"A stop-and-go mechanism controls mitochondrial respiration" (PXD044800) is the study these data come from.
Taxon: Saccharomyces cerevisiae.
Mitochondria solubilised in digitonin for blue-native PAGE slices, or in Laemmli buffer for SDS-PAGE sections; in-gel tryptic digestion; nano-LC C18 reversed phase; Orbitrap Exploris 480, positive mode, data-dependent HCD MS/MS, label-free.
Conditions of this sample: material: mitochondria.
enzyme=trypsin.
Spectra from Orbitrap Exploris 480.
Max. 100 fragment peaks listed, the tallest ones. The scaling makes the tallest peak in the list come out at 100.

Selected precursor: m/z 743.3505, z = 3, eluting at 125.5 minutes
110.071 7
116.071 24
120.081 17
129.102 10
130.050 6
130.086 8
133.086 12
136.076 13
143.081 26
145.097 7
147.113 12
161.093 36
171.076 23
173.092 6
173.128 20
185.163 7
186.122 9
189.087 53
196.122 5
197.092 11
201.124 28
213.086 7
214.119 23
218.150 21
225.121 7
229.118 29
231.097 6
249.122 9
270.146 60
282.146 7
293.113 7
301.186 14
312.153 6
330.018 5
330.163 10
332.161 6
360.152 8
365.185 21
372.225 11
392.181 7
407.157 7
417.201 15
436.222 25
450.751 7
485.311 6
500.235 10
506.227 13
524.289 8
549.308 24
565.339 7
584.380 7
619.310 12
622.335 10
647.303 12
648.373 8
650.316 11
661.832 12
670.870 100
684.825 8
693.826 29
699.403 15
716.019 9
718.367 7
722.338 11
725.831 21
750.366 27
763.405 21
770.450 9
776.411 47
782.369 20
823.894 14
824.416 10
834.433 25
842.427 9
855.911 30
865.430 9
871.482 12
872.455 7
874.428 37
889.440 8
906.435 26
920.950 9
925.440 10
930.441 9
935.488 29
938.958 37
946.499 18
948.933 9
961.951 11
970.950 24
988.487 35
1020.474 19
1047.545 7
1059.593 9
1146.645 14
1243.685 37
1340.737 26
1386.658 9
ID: no reliable match
Precursor neutral mass: 2227.030 Da